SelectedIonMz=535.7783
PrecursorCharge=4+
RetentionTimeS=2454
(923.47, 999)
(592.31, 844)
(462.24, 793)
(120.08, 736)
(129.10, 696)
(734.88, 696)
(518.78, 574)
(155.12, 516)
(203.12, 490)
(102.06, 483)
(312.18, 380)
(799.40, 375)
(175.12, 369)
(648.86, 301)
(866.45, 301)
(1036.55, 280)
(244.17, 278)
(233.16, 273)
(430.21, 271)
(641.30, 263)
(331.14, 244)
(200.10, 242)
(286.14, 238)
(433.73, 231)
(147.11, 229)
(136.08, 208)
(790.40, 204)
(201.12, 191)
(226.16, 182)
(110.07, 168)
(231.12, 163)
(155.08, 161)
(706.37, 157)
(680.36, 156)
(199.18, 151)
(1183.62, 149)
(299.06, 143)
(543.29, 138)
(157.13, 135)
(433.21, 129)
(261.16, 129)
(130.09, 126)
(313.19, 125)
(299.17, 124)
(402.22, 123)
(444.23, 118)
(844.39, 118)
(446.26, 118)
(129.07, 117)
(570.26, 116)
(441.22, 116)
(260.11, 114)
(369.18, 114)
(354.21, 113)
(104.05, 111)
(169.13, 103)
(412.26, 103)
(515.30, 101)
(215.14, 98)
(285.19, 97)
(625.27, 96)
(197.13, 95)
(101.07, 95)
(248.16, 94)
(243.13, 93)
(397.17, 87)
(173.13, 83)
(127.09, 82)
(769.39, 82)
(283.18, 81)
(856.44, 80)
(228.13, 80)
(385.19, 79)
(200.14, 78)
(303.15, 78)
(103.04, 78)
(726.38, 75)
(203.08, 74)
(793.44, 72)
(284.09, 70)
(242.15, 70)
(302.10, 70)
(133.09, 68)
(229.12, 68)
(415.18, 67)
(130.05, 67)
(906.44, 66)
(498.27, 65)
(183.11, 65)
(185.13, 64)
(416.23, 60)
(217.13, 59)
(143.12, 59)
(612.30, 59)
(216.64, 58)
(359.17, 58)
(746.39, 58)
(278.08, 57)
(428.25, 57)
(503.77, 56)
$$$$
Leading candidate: VMAGALEGDIFIGPKAEEHR
Probability correct: 75%
Could also be: VMAGALEGDLFIGPKAEEHR (25%)
Mass alone cannot separate the I and L versions.
Precursor neutral mass: 2139.084 Da
Interpreted peaks (top candidate):
923.47: y8
592.31: y10++
462.24: y8++
120.08: immonium F
734.88: y13++
518.78: y9++
203.12: a2
102.06: immonium E
312.18: y2
799.40: y14++
175.12: y1
648.86: y11++
866.45: y7
1036.55: y9
233.16: internal IF-CO
430.21: b5
641.30: y5
331.14: internal MAGA
200.10: internal AGA
286.14: internal GDI
433.73: y7++
790.40: y14-H2O++
201.12: internal DI-CO
226.16: internal PK
110.07: immonium H
231.12: b2
155.08: internal GP
706.37: y12++
1183.62: y10
543.29: b6
157.13: internal AL-CO
433.21: internal GDIF
261.16: internal IF
313.19: internal AGAL
402.22: a5
844.39: b9
129.07: internal AG
570.26: y4
441.22: y3
260.11: internal MAG
354.21: internal GPKA
104.05: immonium M
515.30: a6
215.14: internal LE-CO
101.07: internal AG-CO
243.13: internal LE
127.09: internal GP-CO
769.39: y6
283.18: internal GPK
200.14: internal KA
203.08: internal MA
284.09: internal EGD-H2O
242.15: internal GAL
302.10: internal EGD
229.12: internal DI
415.18: internal LEGD
906.44: y8-NH3
185.13: internal AL
359.17: b4

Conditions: Sample species: Homo sapiens. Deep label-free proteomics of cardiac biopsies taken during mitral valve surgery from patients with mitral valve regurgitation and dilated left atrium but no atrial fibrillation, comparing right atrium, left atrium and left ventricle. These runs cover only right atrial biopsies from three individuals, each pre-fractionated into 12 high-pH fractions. Experimental condition: material: right atrium biopsy; clinical group: mitral valve regurgitation; fraction: 6. The peptides result from digestion with trypsin. The mass spectrometer used was Q Exactive, with HCD as the fragmentation method.